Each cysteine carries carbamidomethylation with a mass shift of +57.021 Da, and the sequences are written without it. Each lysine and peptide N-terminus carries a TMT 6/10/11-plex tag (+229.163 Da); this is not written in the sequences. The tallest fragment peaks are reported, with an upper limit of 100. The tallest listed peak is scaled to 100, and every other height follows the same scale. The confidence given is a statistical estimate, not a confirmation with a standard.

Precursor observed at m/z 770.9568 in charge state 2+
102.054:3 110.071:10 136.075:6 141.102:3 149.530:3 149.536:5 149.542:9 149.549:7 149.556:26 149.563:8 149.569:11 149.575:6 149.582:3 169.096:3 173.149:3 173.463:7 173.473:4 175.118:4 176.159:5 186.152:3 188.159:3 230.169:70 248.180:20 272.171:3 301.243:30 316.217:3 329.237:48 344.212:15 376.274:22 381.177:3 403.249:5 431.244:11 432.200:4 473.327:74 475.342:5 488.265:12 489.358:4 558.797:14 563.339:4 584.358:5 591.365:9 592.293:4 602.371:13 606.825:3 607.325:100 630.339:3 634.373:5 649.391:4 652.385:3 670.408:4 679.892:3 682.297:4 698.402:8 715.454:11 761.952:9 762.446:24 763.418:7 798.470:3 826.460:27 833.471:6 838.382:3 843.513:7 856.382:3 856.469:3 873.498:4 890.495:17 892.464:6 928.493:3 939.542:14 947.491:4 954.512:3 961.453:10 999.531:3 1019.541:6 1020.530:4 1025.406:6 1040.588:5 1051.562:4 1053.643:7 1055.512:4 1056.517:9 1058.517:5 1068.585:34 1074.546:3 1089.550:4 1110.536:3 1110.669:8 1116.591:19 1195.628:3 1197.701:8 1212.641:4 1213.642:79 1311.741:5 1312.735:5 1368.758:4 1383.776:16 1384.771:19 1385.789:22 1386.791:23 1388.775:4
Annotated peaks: [(102.054, "immonium E"), (230.169, "intact tag"), (316.217, "a1"), (344.212, "b1"), (376.274, "y1"), (403.249, "a2"), (431.244, "b2"), (473.327, "y2"), (488.265, "b3"), (584.358, "y3-H2O"), (602.371, "y3"), (670.408, "a5"), (698.402, "b5"), (715.454, "y4"), (761.952, "precursor-H2O 2+"), (762.446, "precursor-NH3 2+"), (826.460, "b6"), (843.513, "y5"), (939.542, "b7"), (1040.588, "a8"), (1051.562, "b8-NH3"), (1053.643, "y7"), (1068.585, "b8"), (1110.669, "y8"), (1197.701, "y9")]
Top candidate: NSGPLQIEPK
Probability: 99%
Modifications: only the fixed ones; Formula: C63[13C]8H119N15[15N]2O20; Calculated mass: 1539.9026 Da; Matched intensity: 36%; Bonds covered: 8 of 9; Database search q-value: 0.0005; Order not shown by the fragments: P4-L5
Probably mixed in: VPPEGPSCLK (2+, m/z 771.44): y2 489.358, y3 649.391, b4 652.385, y5 833.471, y6 890.495, y7 1019.541, y8 1116.591, y9 1213.642

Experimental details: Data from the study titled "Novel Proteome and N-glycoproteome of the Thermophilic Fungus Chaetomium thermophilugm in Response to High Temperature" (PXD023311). The sample derives from Thermochaetoides thermophila. Conditions of this sample: strain: CGMCC 3.17990; material: mycelium; medium: CCM medium; time: 3 days growth; temperature: 30, 50 and 55 °C mixed in one TMT set; fraction: 5. The protease used was trypsin. The spectra come from Q Exactive Plus, and fragmentation was by HCD.